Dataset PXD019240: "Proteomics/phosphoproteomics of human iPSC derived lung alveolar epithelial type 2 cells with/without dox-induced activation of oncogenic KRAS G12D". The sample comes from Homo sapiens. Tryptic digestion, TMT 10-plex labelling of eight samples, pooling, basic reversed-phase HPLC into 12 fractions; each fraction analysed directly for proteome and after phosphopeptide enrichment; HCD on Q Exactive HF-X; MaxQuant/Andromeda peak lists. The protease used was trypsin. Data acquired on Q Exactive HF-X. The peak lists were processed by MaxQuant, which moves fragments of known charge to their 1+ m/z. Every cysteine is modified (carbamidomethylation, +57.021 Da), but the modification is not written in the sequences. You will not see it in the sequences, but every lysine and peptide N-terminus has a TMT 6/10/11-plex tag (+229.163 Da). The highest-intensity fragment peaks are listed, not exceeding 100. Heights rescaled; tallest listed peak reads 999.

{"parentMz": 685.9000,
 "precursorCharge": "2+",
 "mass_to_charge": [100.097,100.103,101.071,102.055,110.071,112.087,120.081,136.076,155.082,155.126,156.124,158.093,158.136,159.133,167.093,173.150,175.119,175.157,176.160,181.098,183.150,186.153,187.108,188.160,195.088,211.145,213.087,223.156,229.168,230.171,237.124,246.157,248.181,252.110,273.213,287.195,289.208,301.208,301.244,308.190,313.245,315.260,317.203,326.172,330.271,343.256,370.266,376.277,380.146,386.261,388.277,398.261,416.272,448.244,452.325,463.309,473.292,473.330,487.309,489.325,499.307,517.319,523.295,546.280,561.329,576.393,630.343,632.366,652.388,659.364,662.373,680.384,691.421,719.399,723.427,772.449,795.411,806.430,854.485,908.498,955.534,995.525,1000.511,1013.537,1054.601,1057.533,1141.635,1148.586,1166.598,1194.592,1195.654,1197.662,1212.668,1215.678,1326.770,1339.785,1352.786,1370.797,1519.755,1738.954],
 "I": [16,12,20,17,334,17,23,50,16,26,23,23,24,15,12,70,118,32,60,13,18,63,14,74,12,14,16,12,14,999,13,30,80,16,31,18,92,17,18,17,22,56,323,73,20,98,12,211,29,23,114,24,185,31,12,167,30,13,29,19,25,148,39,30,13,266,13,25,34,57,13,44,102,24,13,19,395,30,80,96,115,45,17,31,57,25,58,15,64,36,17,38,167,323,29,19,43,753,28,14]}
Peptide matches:
1) SVTYDLSK, 99%
Molecular formula: C56[13C]8H105N11[15N]2O19; Share of listed intensity explained: 60%; Cleavages seen: 7 of 7; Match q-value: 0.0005; Protein's organism: Homo sapiens; Measured neutral mass: 1369.785 Da
Matched peaks: 136.076 (imm(Y)), 230.171 (cleaved tag), 289.208 (a_1), 317.203 (b_1), 376.277 (y_1), 380.146 (int(TYD)), 388.277 (a_2), 398.261 (b_2-H2O), 416.272 (b_2), 463.309 (y_2), 489.325 (a_3), 499.307 (b_3-H2O), 517.319 (b_3), 576.393 (y_3), 652.388 (a_4), 662.373 (b_4-H2O), 680.384 (b_4), 691.421 (y_4), 795.411 (b_5), 854.485 (y_5), 908.498 (b_6), 955.534 (y_6), 995.525 (b_7), 1054.601 (y_7), 1370.797 (prec)